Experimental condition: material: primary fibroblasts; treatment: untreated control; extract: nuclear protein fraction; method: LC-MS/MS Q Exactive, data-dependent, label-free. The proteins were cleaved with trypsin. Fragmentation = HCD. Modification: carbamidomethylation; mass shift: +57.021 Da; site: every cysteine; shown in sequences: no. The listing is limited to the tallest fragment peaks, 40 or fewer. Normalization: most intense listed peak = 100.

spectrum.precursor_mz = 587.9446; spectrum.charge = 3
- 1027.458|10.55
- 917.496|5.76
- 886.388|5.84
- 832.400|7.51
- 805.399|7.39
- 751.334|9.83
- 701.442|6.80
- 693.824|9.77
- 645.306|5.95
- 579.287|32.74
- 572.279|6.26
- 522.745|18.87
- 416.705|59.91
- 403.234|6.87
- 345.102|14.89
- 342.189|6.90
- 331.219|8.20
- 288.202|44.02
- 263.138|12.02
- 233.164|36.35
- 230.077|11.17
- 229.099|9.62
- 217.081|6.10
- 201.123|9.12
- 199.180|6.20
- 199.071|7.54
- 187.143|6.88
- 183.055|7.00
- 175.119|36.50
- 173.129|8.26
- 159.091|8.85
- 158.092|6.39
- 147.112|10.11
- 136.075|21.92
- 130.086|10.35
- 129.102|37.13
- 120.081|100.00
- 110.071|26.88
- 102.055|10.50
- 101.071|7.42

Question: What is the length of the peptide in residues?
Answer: Peptide length = 14 residues.

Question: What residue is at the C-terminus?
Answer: Arginine, written R.

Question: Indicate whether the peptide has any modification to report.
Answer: None.

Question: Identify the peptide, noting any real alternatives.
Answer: LFDNDLPDGWEERR [99%]

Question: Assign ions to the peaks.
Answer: imm. E at 102.055, imm. F at 120.081, y1-NH3 at 158.092, imm. W at 159.091, y1 at 175.119, internal DN at 230.077, a2 at 233.164, y2 at 331.219, internal DND at 345.102, y6 2+ at 416.705, y8 2+ at 522.745, y4-NH3 at 572.279, y9 2+ at 579.287, y11 2+ at 693.824, y12 2+ at 751.334, y6 at 832.400, y8-NH3 at 1027.458

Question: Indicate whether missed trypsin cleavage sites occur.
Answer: Cleavage was missed after R13, for a total of 1.